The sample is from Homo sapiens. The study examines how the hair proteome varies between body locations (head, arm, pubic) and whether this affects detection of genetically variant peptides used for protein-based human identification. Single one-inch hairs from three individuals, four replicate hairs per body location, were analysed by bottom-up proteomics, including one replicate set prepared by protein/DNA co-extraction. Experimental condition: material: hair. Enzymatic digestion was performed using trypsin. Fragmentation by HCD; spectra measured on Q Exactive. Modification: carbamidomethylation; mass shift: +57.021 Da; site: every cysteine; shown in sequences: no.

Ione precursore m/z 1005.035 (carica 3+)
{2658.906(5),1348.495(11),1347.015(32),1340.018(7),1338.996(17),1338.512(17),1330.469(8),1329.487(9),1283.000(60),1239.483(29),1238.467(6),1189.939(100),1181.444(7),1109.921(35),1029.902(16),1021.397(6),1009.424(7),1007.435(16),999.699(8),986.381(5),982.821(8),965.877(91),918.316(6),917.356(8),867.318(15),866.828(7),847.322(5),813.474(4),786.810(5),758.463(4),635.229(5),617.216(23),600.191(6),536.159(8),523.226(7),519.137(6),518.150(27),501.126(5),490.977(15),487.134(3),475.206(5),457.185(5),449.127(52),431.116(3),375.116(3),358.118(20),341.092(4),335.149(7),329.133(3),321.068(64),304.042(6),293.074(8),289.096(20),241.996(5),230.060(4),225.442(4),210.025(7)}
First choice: CCQSVCCQPTCSRPSCCQTTCCR
Certainty: confident, 99%
Calculated mass: 3012.0774 Da; Share of listed intensity explained: 73%; Backbone bonds with an ion: 12 of 22; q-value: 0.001; Species: Homo sapiens; Precursor neutral mass: 3012.083 Da; Termini: one end was not made by the enzyme; Stretches of unproven order: S12-R13, P14-C21, C22-R23
Ions assigned: 289.096 [CQ internal] | 293.074 [a2] | 321.068 [b2] | 335.149 [y2] | 431.116 [b3-H2O] | 449.127 [b3] | 518.150 [b4-H2O] | 519.137 [b4-NH3] | 536.159 [b4] | 617.216 [b5-H2O] | 635.229 [b5] | 786.810 [y12^2+] | 866.828 [y13^2+] | 917.356 [y14^2+] | 965.877 [y15^2+] | 1021.397 [y16-NH3^2+] | 1029.902 [y16^2+] | 1109.921 [y17^2+] | 1189.939 [y18^2+] | 1239.483 [y19^2+] | 1283.000 [y20^2+] | 1329.487 [y10] | 1338.512 [y21-NH3^2+] | 1347.015 [y21^2+]